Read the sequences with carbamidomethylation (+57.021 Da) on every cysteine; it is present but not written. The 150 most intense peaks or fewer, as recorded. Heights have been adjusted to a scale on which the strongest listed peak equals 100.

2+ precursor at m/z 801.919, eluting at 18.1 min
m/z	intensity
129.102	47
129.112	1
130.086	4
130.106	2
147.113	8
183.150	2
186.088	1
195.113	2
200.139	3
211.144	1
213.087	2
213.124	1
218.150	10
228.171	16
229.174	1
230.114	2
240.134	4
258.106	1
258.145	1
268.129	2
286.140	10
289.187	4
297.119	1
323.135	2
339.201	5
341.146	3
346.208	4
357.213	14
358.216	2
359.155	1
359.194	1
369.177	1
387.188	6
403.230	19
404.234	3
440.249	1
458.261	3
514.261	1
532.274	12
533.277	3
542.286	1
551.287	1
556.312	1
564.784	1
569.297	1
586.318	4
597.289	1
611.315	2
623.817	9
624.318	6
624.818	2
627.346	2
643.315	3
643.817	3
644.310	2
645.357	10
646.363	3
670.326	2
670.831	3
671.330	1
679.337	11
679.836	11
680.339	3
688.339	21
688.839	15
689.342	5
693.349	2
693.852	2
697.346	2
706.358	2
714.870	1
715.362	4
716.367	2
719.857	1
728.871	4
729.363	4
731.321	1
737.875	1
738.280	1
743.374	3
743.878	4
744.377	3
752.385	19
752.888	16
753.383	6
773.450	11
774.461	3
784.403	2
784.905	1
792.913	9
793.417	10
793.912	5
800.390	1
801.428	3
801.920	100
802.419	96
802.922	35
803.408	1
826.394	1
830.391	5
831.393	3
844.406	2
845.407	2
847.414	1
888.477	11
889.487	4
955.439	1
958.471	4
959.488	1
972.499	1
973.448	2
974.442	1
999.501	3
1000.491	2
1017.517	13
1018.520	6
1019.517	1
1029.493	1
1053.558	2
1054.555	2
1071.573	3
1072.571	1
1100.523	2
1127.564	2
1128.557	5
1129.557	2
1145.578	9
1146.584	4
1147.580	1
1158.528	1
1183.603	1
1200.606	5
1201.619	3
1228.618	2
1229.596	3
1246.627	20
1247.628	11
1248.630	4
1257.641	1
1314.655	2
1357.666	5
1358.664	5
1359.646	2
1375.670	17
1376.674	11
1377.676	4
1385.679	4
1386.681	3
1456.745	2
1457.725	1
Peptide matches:
#1 VKETQEDKLEGGAAK: 99%
Calculated mass: 1601.8261 Da
Explained intensity: 89%
Residues the ladder does not order: none
Interpreted peaks:
147.113  y1 +K
218.150  y2 +A
289.187  y3 +A
346.208  y4 +G
403.230  y5 +G
532.274  y6 +E
645.357  y7 +L
773.450  y8 +K
888.477  y9 +D
1017.517  y10 +E
1145.578  y11 +Q
1246.627  y12 +T
623.817  y12++
1375.670  y13 +E
688.339  y13++
752.385  y14++ +K
228.171  b2 +VK
357.213  b3 +E
458.261  b4 +T
586.318  b5 +Q
715.362  b6 +E
830.391  b7 +D
1071.573  b9 +KL
1200.606  b10 +E
1257.641  b11 +G
1314.655  b12 +G
1385.679  b13 +A
693.349  b13++
728.871  b14++ +A
129.102  y1-H2O
130.086  y1-NH3
200.139  y2-H2O
514.261  y6-H2O
627.346  y7-H2O
1000.491  y10-NH3
1127.564  y11-H2O
1128.557  y11-NH3
564.784  y11-NH3++
1228.618  y12-H2O
1229.596  y12-NH3
1357.666  y13-H2O
679.337  y13-H2O++
743.374  y14-H2O++
743.878  y14-NH3++
211.144  b2-NH3
339.201  b3-H2O
440.249  b4-H2O
569.297  b5-NH3
697.346  b6-H2O
1053.558  b9-H2O
719.857  b14-H2O++
792.913  parent-H2O++
801.920  parent++
186.088  internal GGA
230.114  internal TQ
240.134  internal KE-H2O
258.106  internal QE
258.145  internal KE
341.146  internal ETQ-H2O
359.155  internal ETQ
359.194  internal KET
130.106  y1-H2O 13C
229.174  b2 13C
358.216  b3 13C
404.234  y5 13C
533.277  y6 13C
624.318  y12++ 13C
624.818  y12++ 13C2
646.363  y7 13C
679.836  y13-H2O++ 13C
680.339  y13-H2O++ 13C2
688.839  y13++ 13C
689.342  y13++ 13C2
693.852  b13++ 13C
716.367  b6 13C
744.377  y14-NH3++ 13C
752.888  y14++ 13C
753.383  y14++ 13C2
793.417  parent-H2O++ 13C
793.912  parent-H2O++ 13C2
802.419  parent++ 13C
802.922  parent++ 13C2
831.393  b7 13C
889.487  y9 13C
1018.520  y10 13C
1019.517  y10 13C2
1054.555  b9-H2O 13C
1072.571  b9 13C
1129.557  y11-NH3 13C
1146.584  y11 13C
1147.580  y11 13C2
1201.619  b10 13C
1247.628  y12 13C
1248.630  y12 13C2
1358.664  y13-H2O 13C
1376.674  y13 13C
1377.676  y13 13C2
1386.681  b13 13C

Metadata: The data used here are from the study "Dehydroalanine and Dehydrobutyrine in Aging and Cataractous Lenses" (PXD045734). The biological source of the sample is Homo sapiens. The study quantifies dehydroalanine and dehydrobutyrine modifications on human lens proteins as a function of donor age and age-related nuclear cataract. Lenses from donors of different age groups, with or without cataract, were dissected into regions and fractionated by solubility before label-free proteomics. Recorded for this sample: material: lens fiber cells; extract: urea-insoluble fraction. The peptides come from proteins digested with trypsin. Data were collected with HCD fragmentation on Q Exactive.